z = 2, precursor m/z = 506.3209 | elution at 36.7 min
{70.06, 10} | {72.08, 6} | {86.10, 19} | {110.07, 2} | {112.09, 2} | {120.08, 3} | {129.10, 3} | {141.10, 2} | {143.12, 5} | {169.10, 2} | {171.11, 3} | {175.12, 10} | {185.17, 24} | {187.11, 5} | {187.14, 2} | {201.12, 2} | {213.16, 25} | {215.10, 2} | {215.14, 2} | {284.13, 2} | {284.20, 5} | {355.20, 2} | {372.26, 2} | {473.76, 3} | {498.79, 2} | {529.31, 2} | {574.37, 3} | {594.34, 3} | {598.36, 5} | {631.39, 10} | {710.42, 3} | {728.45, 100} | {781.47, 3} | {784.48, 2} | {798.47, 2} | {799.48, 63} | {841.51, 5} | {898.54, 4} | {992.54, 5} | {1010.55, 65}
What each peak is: imm P = 70.06 | imm V = 72.08 | imm L/I = 86.10 | imm R-NH3 = 112.09 | y1-H2O = 129.10 | int. AP-CO = 141.10 | int. VA-CO = 143.12 | int. AP = 169.10 | int. VA = 171.11 | a2 = 185.17 | int. LS = 201.12 | b2 = 213.16 | b3 = 284.20 | int. PGLS = 355.20 | y5 = 574.37 | y6 = 631.39 | y7 = 728.45 | y8-H2O = 781.47 | y8 = 799.48 | y9 = 898.54
Proposed peptide: LVAPGLSARK, 99%
Mods: none | Elemental formula: C45H82N14O12 | Precursor error: +3.5 ppm | Intensity explained: 70% | Cleavages seen: 5 of 9 | Protein match: Avidin (AVD, P02701) | Position in protein: 18-27 | Residues the ladder does not order: L6-K10

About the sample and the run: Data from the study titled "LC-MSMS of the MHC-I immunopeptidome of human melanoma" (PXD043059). This sample is of Homo sapiens origin. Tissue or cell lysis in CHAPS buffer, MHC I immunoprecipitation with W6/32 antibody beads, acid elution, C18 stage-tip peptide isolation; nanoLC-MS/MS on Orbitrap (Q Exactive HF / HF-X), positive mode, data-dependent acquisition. Sample conditions: extract: MHC class I immunoprecipitated peptides. Which protease was used? None; the peptides were measured undigested.